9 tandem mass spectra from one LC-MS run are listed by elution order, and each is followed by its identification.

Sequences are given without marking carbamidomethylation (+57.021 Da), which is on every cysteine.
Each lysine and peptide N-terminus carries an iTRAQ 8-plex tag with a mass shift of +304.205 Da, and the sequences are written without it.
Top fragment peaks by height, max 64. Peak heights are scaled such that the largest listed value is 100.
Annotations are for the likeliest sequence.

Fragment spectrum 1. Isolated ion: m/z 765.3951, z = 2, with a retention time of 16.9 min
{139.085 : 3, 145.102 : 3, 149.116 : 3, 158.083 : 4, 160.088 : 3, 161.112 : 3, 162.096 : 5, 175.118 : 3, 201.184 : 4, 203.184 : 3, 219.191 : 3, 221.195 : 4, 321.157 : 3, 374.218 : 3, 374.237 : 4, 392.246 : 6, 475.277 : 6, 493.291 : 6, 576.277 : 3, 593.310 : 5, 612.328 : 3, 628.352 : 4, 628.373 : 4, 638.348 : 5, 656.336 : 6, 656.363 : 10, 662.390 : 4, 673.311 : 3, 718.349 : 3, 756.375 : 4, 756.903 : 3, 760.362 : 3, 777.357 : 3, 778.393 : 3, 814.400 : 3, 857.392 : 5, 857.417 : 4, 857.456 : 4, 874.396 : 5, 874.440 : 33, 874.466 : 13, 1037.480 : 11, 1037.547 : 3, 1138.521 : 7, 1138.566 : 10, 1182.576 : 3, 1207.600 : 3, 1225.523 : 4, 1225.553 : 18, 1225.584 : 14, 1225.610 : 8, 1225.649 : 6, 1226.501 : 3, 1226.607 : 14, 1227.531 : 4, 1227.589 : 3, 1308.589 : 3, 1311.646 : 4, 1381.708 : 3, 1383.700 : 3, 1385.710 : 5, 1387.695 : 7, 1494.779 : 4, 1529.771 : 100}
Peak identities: 175.118: y1 | 321.157: y2-NH3 | 392.246: b1 | 475.277: b2-H2O | 493.291: b2 | 576.277: y5-NH3 | 593.310: y5 | 628.352: a3 | 638.348: b3-H2O | 656.363: b3 | 760.362: y7-NH3 | 857.417: y8-NH3 | 874.440: y8 | 1138.566: y10
Suggested sequence: STYPPSGPTYR
Match probability: 99%
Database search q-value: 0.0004

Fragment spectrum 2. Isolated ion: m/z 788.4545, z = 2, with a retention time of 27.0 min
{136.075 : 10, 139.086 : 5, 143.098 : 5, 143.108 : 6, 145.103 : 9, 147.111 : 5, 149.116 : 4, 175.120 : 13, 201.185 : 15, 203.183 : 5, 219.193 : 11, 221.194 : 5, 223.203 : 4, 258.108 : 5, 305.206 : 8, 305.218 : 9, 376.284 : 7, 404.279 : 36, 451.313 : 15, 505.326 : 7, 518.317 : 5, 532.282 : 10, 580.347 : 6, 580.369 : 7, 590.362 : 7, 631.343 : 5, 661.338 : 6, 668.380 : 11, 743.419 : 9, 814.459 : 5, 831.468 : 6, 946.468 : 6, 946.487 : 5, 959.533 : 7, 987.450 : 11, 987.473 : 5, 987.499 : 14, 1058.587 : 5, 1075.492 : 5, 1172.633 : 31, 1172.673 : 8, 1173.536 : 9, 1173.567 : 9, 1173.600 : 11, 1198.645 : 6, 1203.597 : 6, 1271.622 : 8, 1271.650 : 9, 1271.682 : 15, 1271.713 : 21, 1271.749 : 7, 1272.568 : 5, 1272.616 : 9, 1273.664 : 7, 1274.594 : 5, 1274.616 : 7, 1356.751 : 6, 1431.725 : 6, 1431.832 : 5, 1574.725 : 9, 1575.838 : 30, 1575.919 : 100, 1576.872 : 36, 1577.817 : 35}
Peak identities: 175.120: y1 | 376.284: a1 | 404.279: b1 | 518.317: b3 | 631.343: y7 | 814.459: b6-H2O | 831.468: y9 | 959.533: y10 | 1058.587: y11 | 1172.633: y13 | 1271.682: b12-NH3
Suggested sequence: VGGVQSLGGTGALR
Match probability: 90%
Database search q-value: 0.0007

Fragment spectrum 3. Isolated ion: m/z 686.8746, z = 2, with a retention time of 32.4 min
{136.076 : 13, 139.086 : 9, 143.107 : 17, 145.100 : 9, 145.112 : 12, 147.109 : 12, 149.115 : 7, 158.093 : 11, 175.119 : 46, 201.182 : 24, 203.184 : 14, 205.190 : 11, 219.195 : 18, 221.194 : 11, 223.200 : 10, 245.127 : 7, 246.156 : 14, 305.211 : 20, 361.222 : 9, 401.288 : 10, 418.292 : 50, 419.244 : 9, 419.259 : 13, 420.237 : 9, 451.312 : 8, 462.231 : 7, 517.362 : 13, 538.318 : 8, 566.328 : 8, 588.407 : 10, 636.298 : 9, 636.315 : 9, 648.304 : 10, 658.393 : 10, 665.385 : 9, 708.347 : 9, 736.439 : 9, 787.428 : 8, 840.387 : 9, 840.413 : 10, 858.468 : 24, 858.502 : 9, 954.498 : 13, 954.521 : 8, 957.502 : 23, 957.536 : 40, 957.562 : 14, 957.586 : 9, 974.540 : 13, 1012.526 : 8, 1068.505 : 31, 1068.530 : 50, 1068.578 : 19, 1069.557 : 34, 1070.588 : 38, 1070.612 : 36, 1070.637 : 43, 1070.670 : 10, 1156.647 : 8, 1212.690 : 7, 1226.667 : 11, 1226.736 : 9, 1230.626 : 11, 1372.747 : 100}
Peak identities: 158.093: y1-NH3 | 175.119: y1 | 245.127: y2-NH3 | 305.211: cleaved tag | 361.222: y3 | 419.259: b1 | 538.318: a2 | 566.328: b2 | 665.385: b3 | 736.439: b4 | 954.498: y8 | 1012.526: b6
Suggested sequence: NFVAFEVSR
Match probability: 90%
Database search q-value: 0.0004

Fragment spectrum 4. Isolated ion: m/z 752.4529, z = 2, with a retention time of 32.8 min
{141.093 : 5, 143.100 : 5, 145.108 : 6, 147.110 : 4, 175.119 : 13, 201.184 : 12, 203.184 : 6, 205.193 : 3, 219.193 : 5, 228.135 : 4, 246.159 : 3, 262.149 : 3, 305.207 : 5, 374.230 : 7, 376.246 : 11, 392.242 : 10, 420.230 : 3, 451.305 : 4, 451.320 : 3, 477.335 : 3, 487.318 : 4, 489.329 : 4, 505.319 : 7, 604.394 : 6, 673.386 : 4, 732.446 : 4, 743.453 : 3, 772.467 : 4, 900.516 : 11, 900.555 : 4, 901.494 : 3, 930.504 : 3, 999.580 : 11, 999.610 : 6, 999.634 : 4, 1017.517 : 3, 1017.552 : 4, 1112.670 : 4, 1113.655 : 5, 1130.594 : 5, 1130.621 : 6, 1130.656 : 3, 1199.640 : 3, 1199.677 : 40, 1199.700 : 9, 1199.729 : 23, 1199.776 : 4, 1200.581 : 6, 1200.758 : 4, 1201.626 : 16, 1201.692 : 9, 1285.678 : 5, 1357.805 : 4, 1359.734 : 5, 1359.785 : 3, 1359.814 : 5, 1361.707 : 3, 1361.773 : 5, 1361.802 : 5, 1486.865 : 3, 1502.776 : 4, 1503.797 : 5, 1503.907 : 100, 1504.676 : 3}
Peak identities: 175.119: y1 | 246.159: y2 | 392.242: b1 | 477.335: a2 | 487.318: b2-H2O | 505.319: b2 | 604.394: b3 | 673.386: y6 | 732.446: b4 | 743.453: precursor-H2O 2+ | 772.467: y7 | 900.516: y8 | 900.555: b6-H2O | 999.580: y9 | 1112.670: y10 | 1503.907: precursor
Suggested sequence: SLVQVSQIVAR
Match probability: 99%
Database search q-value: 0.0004

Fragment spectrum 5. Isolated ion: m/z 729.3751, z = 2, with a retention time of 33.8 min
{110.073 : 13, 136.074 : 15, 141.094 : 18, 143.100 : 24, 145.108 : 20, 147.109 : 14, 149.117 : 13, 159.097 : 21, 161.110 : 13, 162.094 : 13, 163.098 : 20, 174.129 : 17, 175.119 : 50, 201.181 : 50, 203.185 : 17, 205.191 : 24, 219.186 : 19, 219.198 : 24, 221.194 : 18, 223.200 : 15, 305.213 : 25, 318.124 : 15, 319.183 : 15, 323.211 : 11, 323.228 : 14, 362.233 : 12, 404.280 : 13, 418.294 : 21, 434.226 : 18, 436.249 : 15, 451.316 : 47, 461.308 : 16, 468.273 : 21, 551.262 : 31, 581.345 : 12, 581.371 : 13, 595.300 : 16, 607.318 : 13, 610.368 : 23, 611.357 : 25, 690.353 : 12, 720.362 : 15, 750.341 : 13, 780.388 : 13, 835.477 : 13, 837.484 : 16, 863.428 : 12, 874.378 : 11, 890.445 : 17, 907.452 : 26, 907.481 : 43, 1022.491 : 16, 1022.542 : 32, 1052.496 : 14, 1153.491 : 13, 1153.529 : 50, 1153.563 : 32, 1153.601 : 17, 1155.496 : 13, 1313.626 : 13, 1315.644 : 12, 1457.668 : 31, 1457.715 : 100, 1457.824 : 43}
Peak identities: 175.119: y1 | 305.213: cleaved tag | 318.124: y2-NH3 | 436.249: b1 | 595.300: y4 | 720.362: precursor-H2O 2+ | 890.445: y7-NH3 | 907.481: y7 | 1022.491: y8
Suggested sequence: MDQAIIFCR
Match probability: 90%
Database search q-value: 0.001

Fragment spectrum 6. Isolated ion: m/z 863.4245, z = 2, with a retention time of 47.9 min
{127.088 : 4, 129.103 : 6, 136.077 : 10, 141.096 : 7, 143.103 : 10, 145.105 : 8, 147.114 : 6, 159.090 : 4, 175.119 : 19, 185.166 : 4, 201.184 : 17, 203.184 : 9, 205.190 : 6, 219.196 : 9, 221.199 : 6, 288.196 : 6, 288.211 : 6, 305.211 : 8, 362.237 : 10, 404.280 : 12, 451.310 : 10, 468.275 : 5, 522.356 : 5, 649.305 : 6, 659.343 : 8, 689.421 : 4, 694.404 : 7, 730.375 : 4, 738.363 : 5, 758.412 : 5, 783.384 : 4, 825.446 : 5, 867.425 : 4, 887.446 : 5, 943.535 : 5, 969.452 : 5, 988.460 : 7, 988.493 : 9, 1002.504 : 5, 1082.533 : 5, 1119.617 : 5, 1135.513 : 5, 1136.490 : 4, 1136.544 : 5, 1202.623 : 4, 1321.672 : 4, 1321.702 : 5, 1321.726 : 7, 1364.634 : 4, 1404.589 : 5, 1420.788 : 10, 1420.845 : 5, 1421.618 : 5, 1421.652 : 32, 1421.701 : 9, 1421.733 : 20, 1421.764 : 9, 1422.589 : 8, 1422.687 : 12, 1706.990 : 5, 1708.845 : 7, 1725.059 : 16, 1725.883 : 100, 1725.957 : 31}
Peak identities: 136.077: imm(Y) | 175.119: y1 | 362.237: b1 | 738.363: b4 | 867.425: b5 | 988.493: y7 | 1364.634: y10
Suggested sequence: GNFDEFFNLYR
Match probability: 90%
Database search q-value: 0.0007

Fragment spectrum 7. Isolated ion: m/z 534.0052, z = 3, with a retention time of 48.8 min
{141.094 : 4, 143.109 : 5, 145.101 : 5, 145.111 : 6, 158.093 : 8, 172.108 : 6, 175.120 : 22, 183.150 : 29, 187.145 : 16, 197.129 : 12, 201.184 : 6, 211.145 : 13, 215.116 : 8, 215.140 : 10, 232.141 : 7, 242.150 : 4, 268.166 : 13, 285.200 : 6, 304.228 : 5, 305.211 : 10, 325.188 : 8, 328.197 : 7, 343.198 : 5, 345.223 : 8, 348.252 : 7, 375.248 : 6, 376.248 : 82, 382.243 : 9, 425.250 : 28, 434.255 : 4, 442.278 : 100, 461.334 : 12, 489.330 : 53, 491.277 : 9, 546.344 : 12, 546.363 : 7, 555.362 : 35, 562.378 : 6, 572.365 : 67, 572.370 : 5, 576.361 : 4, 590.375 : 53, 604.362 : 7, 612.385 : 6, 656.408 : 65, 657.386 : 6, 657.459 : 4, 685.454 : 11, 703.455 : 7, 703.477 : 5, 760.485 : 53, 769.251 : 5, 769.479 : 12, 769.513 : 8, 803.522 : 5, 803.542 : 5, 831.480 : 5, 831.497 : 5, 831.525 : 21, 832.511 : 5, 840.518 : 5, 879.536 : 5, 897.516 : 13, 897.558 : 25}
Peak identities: 158.093: y1-NH3 | 175.120: y1 | 183.150: int. LP-CO | 187.145: int. LT-CO | 197.129: int. LT-H2O | 211.145: int. LP | 215.116: y2-NH3 | 215.140: int. LT | 232.141: y2 | 242.150: int. LGA | 268.166: int. PLG | 305.211: cleaved tag | 328.197: y3-NH3 | 343.198: int. TLGA | 345.223: y3 | 348.252: a1 | 376.248: b1 | 425.250: y4-NH3 | 442.278: y4 | 461.334: a2 | 489.330: b2 | 555.362: y5 | 562.378: a3 | 572.370: b3-H2O | 590.375: b3 | 656.408: y6 | 685.454: b4-H2O | 703.455: b4 | 760.485: b5 | 769.479: y7 | 803.522: a6 | 831.525: b6 | 840.518: y8 | 879.536: y9-H2O | 897.558: y9
Suggested sequence: ALTLGALTLPLGR
Match probability: 99%
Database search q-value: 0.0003

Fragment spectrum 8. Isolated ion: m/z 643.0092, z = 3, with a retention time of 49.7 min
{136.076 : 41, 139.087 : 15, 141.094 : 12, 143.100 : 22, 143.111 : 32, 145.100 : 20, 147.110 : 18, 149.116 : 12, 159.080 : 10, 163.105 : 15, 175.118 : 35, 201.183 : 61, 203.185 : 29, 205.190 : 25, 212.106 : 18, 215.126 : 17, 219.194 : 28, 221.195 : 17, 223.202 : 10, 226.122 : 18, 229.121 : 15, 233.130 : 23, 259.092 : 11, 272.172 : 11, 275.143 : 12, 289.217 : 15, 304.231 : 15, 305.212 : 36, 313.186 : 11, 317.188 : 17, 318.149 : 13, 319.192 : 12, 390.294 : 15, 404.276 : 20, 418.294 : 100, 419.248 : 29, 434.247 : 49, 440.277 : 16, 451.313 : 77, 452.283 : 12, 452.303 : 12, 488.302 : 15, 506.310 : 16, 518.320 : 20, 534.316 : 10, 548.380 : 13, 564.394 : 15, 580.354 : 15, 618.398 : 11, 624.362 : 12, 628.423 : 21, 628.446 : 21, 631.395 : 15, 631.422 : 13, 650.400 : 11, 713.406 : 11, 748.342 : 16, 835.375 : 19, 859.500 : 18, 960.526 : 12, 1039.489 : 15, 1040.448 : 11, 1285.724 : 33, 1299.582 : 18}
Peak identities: 136.076: imm(Y) | 175.118: y1 | 305.212: cleaved tag | 390.294: a1 | 418.294: b1 | 628.423: b3 | 748.342: y6 | 835.375: y7 | 1039.489: y9 | 1299.582: y11
Suggested sequence: LPLPYGFSAMQGWR
Match probability: 90%
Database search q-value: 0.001

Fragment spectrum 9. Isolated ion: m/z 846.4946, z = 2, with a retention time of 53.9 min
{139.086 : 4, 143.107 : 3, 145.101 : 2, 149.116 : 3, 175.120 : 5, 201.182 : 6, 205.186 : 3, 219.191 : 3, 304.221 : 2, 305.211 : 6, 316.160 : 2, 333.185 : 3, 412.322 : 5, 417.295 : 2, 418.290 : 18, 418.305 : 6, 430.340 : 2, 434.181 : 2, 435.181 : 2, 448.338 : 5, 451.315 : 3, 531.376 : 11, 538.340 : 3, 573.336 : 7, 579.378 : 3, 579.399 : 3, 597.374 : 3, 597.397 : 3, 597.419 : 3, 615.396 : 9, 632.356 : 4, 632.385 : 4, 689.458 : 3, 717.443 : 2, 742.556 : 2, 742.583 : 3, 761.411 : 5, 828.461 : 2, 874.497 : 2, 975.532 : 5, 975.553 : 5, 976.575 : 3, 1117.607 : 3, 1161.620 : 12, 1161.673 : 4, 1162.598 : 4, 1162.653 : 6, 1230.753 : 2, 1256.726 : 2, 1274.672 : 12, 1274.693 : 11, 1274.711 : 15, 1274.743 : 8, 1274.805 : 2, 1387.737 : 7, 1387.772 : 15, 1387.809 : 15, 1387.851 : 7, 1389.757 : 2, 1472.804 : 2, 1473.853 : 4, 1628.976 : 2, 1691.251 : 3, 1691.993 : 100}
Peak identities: 175.120: y1 | 305.211: cleaved tag | 316.160: y3-NH3 | 333.185: y3 | 418.290: b1 | 531.376: b2 | 689.458: a3 | 717.443: b3 | 761.411: y7 | 874.497: y8 | 975.553: y9 | 1161.620: y10 | 1274.711: y11 | 1691.993: precursor
Suggested sequence: LLWTLESLVTGR
Match probability: 99%
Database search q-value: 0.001

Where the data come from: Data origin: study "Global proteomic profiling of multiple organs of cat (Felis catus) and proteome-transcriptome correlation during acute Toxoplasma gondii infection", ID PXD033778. Taxon: Felis catus. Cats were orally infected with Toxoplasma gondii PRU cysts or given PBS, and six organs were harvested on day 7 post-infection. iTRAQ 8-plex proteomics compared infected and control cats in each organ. Experimental condition: time: 7 days post-infection. The proteins were cleaved with trypsin. The mass spectrometer used for acquisition was TripleTOF 5600.